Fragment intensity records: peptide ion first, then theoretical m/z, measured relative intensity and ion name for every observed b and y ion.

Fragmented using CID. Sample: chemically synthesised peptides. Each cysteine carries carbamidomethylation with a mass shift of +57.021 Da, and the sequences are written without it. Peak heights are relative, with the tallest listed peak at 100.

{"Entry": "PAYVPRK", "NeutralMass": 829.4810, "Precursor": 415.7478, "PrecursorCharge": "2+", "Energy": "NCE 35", "peak_list": [[147.113, 2, "y1"], [169.097, 32, "b2"], [250.171, 1, "y4²⁺"], [303.214, 1, "y2"], [331.703, 8, "y5²⁺"], [332.160, 28, "b3"], [342.695, 9, "b6²⁺"], [367.221, 15, "y6²⁺"], [400.267, 45, "y3"], [431.229, 9, "b4"], [499.335, 29, "y4"], [528.282, 1, "b5"], [662.398, 100, "y5"], [684.383, 3, "b6"], [733.436, 23, "y6"]]}

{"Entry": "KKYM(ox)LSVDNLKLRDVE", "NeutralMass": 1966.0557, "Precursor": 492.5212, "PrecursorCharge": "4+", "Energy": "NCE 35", "peak_list": [[140.758, 1, "b3³⁺"], [148.060, 2, "y1"], [247.129, 5, "y2"], [257.197, 1, "b2"], [284.152, 1, "b4²⁺"], [289.498, 1, "b7³⁺"], [291.512, 1, "y7³⁺"], [316.174, 1, "y5²⁺"], [327.841, 1, "b8³⁺"], [329.526, 2, "y8³⁺"], [340.694, 2, "b5²⁺"], [362.156, 6, "y3"], [380.222, 6, "y6²⁺"], [384.210, 2, "b6²⁺"], [400.891, 2, "y10³⁺"], [420.261, 2, "b3"], [429.902, 3, "y11³⁺"], [433.744, 1, "b7²⁺"], [436.764, 5, "y7²⁺"], [446.248, 1, "b11³⁺"], [483.943, 100, "b12³⁺"], [493.785, 2, "y8²⁺"], [516.608, 3, "y13³⁺"], [518.257, 5, "y4"], [548.279, 4, "b9²⁺"], [551.299, 13, "y9²⁺"], [567.296, 2, "b4"], [570.963, 15, "y14³⁺"], [574.319, 8, "b14³⁺"], [600.833, 36, "y10²⁺"], [604.821, 1, "b10²⁺"], [607.341, 5, "b15³⁺"], [613.661, 43, "y15³⁺"], [631.341, 33, "y5"], [644.349, 43, "y11²⁺"], [668.868, 1, "b11²⁺"], [680.380, 1, "b5"], [700.891, 11, "y12²⁺"], [725.410, 1, "b12²⁺"], [759.436, 9, "y6"], [767.412, 1, "b6"], [774.409, 1, "y13²⁺"], [803.461, 1, "b13²⁺"], [855.940, 1, "y14²⁺"], [860.974, 1, "b14²⁺"], [866.480, 1, "b7"], [872.520, 1, "y7"], [910.509, 1, "b15²⁺"], [981.507, 1, "b8"], [986.563, 1, "y8"], [1095.550, 1, "b9"], [1101.590, 1, "y9"], [1208.634, 1, "b10"], [1336.729, 1, "b11"]]}

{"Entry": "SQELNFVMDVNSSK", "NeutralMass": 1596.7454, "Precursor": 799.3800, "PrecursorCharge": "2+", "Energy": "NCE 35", "peak_list": [[234.145, 1, "y2"], [321.177, 3, "y3"], [345.140, 20, "b3"], [435.220, 43, "y4"], [440.216, 7, "y8²⁺"], [458.225, 12, "b4"], [534.288, 14, "y5"], [572.267, 18, "b5"], [627.313, 6, "y11²⁺"], [649.315, 48, "y6"], [719.336, 35, "b6"], [780.356, 100, "y7"], [818.404, 14, "b7"], [879.424, 68, "y8"], [949.445, 17, "b8"], [1026.492, 43, "y9"], [1064.472, 8, "b9"], [1140.535, 62, "y10"], [1163.540, 28, "b10"], [1253.620, 26, "y11"], [1277.583, 8, "b11"], [1364.615, 9, "b12"], [1382.662, 23, "y12"], [1451.647, 19, "b13"]]}

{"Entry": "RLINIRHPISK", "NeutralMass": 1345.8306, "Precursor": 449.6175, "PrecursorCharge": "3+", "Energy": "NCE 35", "peak_list": [[147.113, 5, "y1"], [174.118, 1, "y3²⁺"], [192.142, 1, "b3²⁺"], [222.644, 1, "y4²⁺"], [234.145, 27, "y2"], [249.163, 1, "b4²⁺"], [270.192, 1, "b2"], [291.174, 1, "y5²⁺"], [305.705, 1, "b5²⁺"], [347.229, 1, "y3"], [383.277, 2, "b3"], [383.756, 20, "b6²⁺"], [452.285, 5, "b7²⁺"], [497.319, 2, "b4"], [500.812, 8, "b8²⁺"], [557.354, 100, "b9²⁺"], [581.341, 2, "y5"], [595.872, 2, "y10²⁺"], [600.870, 24, "b10²⁺"], [610.404, 16, "b5"], [737.442, 1, "y6"], [766.505, 4, "b6"], [850.526, 1, "y7"], [903.564, 1, "b7"], [964.569, 1, "y8"], [1000.616, 1, "b8"], [1190.737, 1, "y10"]]}

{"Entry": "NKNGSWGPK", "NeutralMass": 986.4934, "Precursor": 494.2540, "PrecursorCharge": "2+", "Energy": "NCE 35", "peak_list": [[147.113, 1, "y1"], [243.145, 28, "b2"], [244.137, 11, "y4²⁺"], [244.166, 11, "y2"], [251.124, 1, "b5²⁺"], [301.187, 10, "y3"], [316.164, 3, "y6²⁺"], [344.164, 1, "b6²⁺"], [357.188, 10, "b3"], [372.675, 7, "b7²⁺"], [373.185, 5, "y7²⁺"], [414.210, 9, "b4"], [421.201, 3, "b8²⁺"], [437.233, 41, "y8²⁺"], [487.266, 9, "y4"], [501.242, 3, "b5"], [574.298, 7, "y5"], [631.320, 38, "y6"], [687.321, 3, "b6"], [744.342, 12, "b7"], [745.363, 100, "y7"], [841.395, 3, "b8"], [873.458, 4, "y8"]]}

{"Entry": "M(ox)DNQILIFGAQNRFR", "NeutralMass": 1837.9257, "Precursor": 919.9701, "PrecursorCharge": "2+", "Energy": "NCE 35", "peak_list": [[263.070, 1, "b2"], [322.187, 1, "y2"], [377.113, 1, "b3"], [478.288, 1, "y3"], [498.262, 1, "y8²⁺"], [505.171, 1, "b4"], [554.804, 1, "y9²⁺"], [592.331, 1, "y4"], [611.346, 1, "y10²⁺"], [618.255, 1, "b5"], [667.888, 2, "y11²⁺"], [720.390, 1, "y5"], [731.339, 1, "b6"], [731.917, 2, "y12²⁺"], [759.380, 1, "b13²⁺"], [788.939, 100, "y13²⁺"], [791.427, 1, "y6"], [844.423, 1, "b7"], [846.452, 1, "y14²⁺"], [848.449, 2, "y7"], [991.492, 1, "b8"], [995.517, 2, "y8"], [1048.513, 1, "b9"], [1108.601, 1, "y9"], [1119.550, 1, "b10"], [1221.685, 1, "y10"], [1247.609, 1, "b11"], [1334.769, 1, "y11"], [1361.652, 1, "b12"], [1462.828, 1, "y12"], [1517.753, 1, "b13"], [1576.871, 1, "y13"], [1664.821, 1, "b14"], [1691.898, 1, "y14"]]}

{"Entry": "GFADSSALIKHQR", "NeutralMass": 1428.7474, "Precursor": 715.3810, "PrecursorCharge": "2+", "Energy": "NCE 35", "peak_list": [[205.097, 1, "b2"], [276.134, 3, "b3"], [303.178, 17, "y2"], [391.161, 5, "b4"], [397.753, 2, "y6²⁺"], [433.272, 4, "y7²⁺"], [440.236, 97, "y3"], [476.788, 5, "y8²⁺"], [478.193, 5, "b5"], [520.304, 71, "y9²⁺"], [564.296, 1, "b11²⁺"], [565.225, 4, "b6"], [568.331, 100, "y4"], [577.817, 20, "y10²⁺"], [613.336, 30, "y11²⁺"], [628.325, 2, "b12²⁺"], [636.262, 9, "b7"], [681.415, 66, "y5"], [686.870, 9, "y12²⁺"], [749.346, 18, "b8"], [794.500, 41, "y6"], [862.430, 21, "b9"], [865.537, 32, "y7"], [952.569, 26, "y8"], [990.525, 5, "b10"], [1039.601, 18, "y9"], [1127.584, 2, "b11"], [1154.628, 11, "y10"], [1225.665, 5, "y11"], [1255.643, 10, "b12"]]}

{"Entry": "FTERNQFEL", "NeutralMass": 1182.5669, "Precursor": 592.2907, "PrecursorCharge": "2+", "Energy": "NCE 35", "peak_list": [[249.123, 5, "b2"], [261.145, 4, "y2"], [267.637, 1, "b4²⁺"], [324.659, 1, "b5²⁺"], [378.166, 1, "b3"], [388.688, 1, "b6²⁺"], [403.711, 1, "y6²⁺"], [408.213, 5, "y3"], [462.222, 9, "b7²⁺"], [526.743, 100, "b8²⁺"], [534.267, 5, "b4"], [536.271, 2, "y4"], [648.310, 4, "b5"], [650.314, 2, "y5"], [776.369, 19, "b6"], [806.416, 3, "y6"], [923.437, 30, "b7"], [935.458, 7, "y7"], [1036.506, 1, "y8"], [1052.480, 6, "b8"]]}

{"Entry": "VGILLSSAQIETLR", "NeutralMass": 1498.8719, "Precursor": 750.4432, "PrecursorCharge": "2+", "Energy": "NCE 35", "peak_list": [[270.181, 6, "b3"], [288.203, 3, "y2"], [383.265, 16, "b4"], [389.251, 19, "y3"], [415.740, 1, "y7²⁺"], [496.349, 21, "b5"], [502.772, 1, "y9²⁺"], [518.293, 29, "y4"], [559.314, 1, "y10²⁺"], [583.381, 5, "b6"], [615.856, 12, "y11²⁺"], [631.377, 21, "y5"], [670.413, 5, "b7"], [672.398, 4, "y12²⁺"], [700.909, 1, "y13²⁺"], [741.451, 31, "b8"], [759.436, 22, "y6"], [830.473, 36, "y7"], [869.509, 11, "b9"], [917.505, 42, "y8"], [982.593, 16, "b10"], [1004.537, 100, "y9"], [1111.636, 14, "b11"], [1117.621, 33, "y10"], [1212.683, 3, "b12"], [1230.705, 8, "y11"], [1325.767, 2, "b13"], [1343.789, 1, "y12"], [1400.811, 1, "y13"]]}